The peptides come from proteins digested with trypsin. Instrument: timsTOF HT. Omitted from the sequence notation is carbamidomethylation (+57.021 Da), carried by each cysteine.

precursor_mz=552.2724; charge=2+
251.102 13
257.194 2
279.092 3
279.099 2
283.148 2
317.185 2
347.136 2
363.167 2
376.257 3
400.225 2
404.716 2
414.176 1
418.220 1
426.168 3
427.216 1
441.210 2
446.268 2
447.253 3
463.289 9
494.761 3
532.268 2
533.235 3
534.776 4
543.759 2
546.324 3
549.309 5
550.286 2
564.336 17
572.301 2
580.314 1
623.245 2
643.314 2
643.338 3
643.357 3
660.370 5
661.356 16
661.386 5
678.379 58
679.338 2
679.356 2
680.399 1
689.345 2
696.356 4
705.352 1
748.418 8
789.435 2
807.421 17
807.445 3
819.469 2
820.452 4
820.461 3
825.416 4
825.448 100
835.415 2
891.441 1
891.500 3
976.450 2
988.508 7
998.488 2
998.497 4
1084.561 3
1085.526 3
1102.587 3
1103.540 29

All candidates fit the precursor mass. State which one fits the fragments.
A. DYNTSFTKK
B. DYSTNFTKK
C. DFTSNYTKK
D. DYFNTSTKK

Answer: D

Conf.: firm, 99%
Labelled peaks:
a_2+: 251.102
b_2+: 279.099
internal-STK: 317.185
internal-FNT: 363.167
y_3+: 376.257
y_7-NH3++: 404.716
b_3+: 426.168
y_4+: 463.289
y_8++: 494.761
prec-NH3++: 543.759
y_5-H2O+: 546.324
y_5+: 564.336
b_5-H2O+: 623.245
y_6-H2O+: 660.370
y_6-NH3+: 661.356
y_6+: 678.379
y_7-H2O+: 807.445
y_7+: 825.448
y_8+: 988.508
prec+: 1103.540